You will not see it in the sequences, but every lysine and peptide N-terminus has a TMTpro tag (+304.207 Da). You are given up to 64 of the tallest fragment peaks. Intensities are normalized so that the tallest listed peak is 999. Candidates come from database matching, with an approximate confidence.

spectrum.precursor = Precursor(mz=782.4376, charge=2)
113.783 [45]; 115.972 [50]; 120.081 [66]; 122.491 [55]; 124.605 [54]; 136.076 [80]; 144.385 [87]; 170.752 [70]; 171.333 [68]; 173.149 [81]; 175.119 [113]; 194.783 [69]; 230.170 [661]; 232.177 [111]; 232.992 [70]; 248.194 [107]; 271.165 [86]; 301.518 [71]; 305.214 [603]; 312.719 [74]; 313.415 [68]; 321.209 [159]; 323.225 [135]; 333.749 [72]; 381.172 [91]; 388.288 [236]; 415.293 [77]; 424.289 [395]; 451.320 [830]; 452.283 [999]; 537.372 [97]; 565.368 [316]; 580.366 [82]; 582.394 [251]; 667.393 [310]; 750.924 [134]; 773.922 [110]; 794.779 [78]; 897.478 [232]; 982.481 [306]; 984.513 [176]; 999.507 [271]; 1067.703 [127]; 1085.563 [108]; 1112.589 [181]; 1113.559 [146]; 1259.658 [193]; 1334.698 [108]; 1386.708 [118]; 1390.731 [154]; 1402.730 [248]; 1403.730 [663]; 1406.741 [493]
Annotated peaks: 451.32: y1 | 580.37: y2 | 667.39: y3 | 999.51: y5 | 1112.59: y6 | 452.28: b1 | 565.37: b2 | 897.48: b4 | 984.51: b5 | 1113.56: b6 | 982.48: y5-NH3 | 424.29: a1 | 537.37: a2 | 1085.56: a6 | 773.92: prec-NH3^2 | 120.08: Imm-F | 305.21: whole tag
Top hit: FIW[Dioxidation]NSEK (highly likely)
Modified residues: dioxidation on W3
Calculated mass: 1562.8590 Da
Share of listed intensity explained: 49%
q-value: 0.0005
Protein's organism: Mus musculus
Order not fixed by the main ion series: W3-N4

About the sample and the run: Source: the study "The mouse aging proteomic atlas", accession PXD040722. Derived from Mus musculus. Sample conditions: strain: C57BL/6J; genotype: wild type; mixed in run: ages 6, 15, 24 and 30 months. The proteins had been digested by trypsin. Tandem mass spectra were obtained on Orbitrap Fusion Lumos.